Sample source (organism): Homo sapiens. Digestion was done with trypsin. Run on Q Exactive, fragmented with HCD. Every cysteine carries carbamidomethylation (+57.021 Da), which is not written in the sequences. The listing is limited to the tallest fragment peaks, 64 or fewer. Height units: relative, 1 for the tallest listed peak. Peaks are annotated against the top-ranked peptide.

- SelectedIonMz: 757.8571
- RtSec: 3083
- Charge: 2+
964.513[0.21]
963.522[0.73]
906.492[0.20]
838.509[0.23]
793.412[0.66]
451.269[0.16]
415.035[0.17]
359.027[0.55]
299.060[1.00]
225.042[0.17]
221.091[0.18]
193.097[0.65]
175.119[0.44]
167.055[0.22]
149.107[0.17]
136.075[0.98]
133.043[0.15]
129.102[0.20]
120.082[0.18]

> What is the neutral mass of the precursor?
From (m/z − 1.00728) × 2 we get 1513.700 Da.

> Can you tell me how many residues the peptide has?
Peptide length = 13 residues.

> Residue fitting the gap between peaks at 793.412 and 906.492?
The separation is 113.080, consistent with leucine or isoleucine (L/I) at residue mass 113.084.

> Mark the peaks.
175.119 (y1+ +R), 451.269 (y3+ +YL), 793.412 (y6+ +DNL), 906.492 (y7+ +L), 963.522 (y8+ +G), 221.091 (b2+ +GY), 193.097 (a2+), 133.043 (imm(C(cam))), 136.075 (imm(Y))

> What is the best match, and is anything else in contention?
- GYGNCGLDNLYLR (confidence 0.99)